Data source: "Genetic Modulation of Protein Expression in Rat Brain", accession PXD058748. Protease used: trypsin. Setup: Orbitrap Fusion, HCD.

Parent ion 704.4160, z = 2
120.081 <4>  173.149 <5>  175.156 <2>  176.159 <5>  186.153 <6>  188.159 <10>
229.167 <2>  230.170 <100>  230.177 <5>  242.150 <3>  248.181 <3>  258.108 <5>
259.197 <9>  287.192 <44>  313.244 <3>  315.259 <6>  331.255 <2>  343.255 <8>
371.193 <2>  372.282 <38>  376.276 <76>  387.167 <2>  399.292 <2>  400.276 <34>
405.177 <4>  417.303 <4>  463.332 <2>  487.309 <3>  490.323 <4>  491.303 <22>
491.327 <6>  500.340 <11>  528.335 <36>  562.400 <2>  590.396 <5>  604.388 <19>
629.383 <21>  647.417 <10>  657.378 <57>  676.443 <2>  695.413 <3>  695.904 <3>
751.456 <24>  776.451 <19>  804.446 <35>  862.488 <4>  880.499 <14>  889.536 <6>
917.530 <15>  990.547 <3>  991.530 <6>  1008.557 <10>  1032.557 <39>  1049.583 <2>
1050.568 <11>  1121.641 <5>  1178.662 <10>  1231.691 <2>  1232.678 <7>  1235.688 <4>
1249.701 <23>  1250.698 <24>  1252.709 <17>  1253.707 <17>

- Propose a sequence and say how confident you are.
  1) (tmt)-GIQEFLDK(tmt)	0.99

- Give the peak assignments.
  Imm-F at 120.08, whole tag at 230.17, int(IQ) at 242.15, int(QE) at 258.11, a1+ at 259.20, b1+ at 287.19, int(IQE) at 371.19, a2+ at 372.28, y1+ at 376.28, int(QEF-H2O) at 387.17, b2+ at 400.28, int(QEF) at 405.18, y2+ at 491.30, a3+ at 500.34, b3+ at 528.34, y3+ at 604.39, a4+ at 629.38, b4+ at 657.38, precursor-H2O++ at 695.41, precursor-NH3++ at 695.90, y4+ at 751.46, a5+ at 776.45, b5+ at 804.45, y5-H2O+ at 862.49, y5+ at 880.50, a6+ at 889.54, b6+ at 917.53, y6-H2O+ at 990.55, y6-NH3+ at 991.53, y6+ at 1008.56, b7+ at 1032.56, y7+ at 1121.64

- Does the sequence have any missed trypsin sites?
  The peptide contains none.

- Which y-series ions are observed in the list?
  y1, y2, y3, y4, y5, y6 and y7.